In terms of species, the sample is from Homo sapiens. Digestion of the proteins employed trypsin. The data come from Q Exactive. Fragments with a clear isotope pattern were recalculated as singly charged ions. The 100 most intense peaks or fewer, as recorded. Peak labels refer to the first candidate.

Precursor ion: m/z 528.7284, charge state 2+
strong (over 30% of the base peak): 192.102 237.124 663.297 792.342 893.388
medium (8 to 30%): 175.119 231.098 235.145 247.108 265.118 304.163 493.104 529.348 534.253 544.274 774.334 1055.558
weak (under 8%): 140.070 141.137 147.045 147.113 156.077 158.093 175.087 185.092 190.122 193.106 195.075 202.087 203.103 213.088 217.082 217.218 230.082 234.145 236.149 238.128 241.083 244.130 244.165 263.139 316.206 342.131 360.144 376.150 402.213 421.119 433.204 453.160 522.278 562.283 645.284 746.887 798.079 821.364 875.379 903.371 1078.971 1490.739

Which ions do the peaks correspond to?
175.119 is y1; 304.163 is y2; 433.204 is y3; 534.253 is y4; 663.297 is y5; 792.342 is y6; 893.388 is y7; 265.118 is b2; 158.093 is y1-17; 645.284 is y5-18; 774.334 is y6-18; 875.379 is y7-18; 247.108 is b2-18; 376.150 is b3-18; 237.124 is a2; 203.103 is internal TE-28; 213.088 is internal TE-18; 231.098 is internal TE; 342.131 is internal TEE-18; 360.144 is internal TEE; 238.128 is a2+i

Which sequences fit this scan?
YTEETEER
Posterior probability: 99%